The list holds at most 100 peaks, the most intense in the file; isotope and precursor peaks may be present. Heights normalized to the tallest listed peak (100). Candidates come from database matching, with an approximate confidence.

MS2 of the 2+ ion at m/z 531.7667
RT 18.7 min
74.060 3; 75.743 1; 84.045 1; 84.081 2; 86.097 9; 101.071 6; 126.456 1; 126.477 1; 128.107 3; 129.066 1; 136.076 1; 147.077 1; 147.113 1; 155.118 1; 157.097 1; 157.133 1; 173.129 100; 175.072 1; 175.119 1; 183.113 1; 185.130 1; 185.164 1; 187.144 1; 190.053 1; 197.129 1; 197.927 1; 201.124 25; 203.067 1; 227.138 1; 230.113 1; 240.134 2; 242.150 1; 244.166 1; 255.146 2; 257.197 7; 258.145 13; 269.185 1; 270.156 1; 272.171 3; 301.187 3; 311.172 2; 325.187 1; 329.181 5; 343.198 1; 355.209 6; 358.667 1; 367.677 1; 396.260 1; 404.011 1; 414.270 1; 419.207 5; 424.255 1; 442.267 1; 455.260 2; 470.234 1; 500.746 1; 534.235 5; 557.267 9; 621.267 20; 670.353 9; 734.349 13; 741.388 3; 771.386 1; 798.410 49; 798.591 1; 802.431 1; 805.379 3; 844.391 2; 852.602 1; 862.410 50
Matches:
  TVGALSDM(ox)PR (prob. 99%)
PTMs: oxidation on M8
Calculated monoisotopic mass: 1061.5175 Da
Share of listed intensity explained: 92%
Organism: Sordaria macrospora
Cleavage: one end was not made by the enzyme
Assigned peaks:
- y1+, 175.12
- y2+, 272.17
- y3+, 419.21
- y4+, 534.24
- y5+, 621.27
- y6+, 734.35
- y6++, 367.68
- y7+, 805.38
- y8+, 862.41
- b2+, 201.12
- b3+, 258.15
- b4+, 329.18
- b5+, 442.27
- y2-NH3+, 255.15
- y3-CH4SO+, 355.21
- y4-CH4SO+, 470.23
- y5-CH4SO+, 557.27
- y6-CH4SO+, 670.35
- y7-CH4SO+, 741.39
- y8-CH4SO+, 798.41
- y8-H2O+, 844.39
- b2-H2O+, 183.11
- b3-H2O+, 240.13
- b4-H2O+, 311.17
- b5-H2O+, 424.26
- a1+, 74.06
- a2+, 173.13
- a4+, 301.19
- a5+, 414.27
- int GA-CO, 101.07
- int GA, 129.07
- int VG, 157.10
- int AL-CO, 157.13
- int SD-CO, 175.07
- int AL, 185.13
- int SD, 203.07
- int GAL, 242.15
- Imm-L/I, 86.10

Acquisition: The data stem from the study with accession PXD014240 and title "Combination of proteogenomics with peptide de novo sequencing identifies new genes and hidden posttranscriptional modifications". Source species: Sordaria macrospora. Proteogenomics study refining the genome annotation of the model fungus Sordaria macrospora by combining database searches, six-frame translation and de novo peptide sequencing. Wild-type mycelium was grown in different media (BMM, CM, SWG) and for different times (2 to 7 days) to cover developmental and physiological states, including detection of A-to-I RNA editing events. Sample details: strain: R19027 (wild type); genotype: wild type; genome: PRJNA391581; material: mycelium; time: 7 days; medium: BMM liquid medium; method: trypsin digestion, pH 8. Digestion protease: trypsin.